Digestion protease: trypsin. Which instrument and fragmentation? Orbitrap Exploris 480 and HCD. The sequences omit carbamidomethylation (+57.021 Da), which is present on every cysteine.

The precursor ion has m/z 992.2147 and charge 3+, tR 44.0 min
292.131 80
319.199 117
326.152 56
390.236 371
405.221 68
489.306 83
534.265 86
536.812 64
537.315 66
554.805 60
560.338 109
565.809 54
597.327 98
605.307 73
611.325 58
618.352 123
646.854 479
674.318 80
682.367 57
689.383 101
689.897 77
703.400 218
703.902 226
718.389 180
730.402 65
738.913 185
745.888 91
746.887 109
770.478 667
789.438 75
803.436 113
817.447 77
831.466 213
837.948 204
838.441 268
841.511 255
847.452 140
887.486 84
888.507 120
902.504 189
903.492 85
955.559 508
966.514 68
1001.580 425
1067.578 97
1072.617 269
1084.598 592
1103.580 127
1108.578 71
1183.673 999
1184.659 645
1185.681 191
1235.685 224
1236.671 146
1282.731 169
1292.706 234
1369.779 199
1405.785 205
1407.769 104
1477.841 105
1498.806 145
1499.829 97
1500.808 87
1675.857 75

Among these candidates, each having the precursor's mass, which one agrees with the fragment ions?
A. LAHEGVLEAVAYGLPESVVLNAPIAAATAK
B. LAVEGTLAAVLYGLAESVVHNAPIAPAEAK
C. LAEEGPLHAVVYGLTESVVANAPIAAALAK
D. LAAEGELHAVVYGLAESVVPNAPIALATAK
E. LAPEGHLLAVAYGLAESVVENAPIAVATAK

Choice E, LAPEGHLLAVAYGLAESVVENAPIAVATAK. Matched b and y ions per candidate: 3 for A, 1 for B, 0 for C, 3 for D and 29 for E.

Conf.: 99%
Fragment annotation:
292.131 internal-AYG
319.199 y3
390.236 y4
489.306 y5
534.265 internal-PEGHL
536.812 b11^2
537.315 b11^2 isotope
560.338 y6
605.307 b6
618.352 b12^2
646.854 b13^2
703.400 b14^2
703.902 b14^2 isotope
718.389 b7
738.913 b15^2
770.478 y8
803.436 b16^2
831.466 b8
837.948 b17-18^2
841.511 y9
887.486 b18-18^2
902.504 b9
955.559 y10
1001.580 b10
1067.578 b21^2
1072.617 b11
1084.598 y11
1183.673 y12
1185.681 y24^2
1235.685 b12
1282.731 y13
1292.706 b13
1369.779 y14
1405.785 b14
1498.806 y15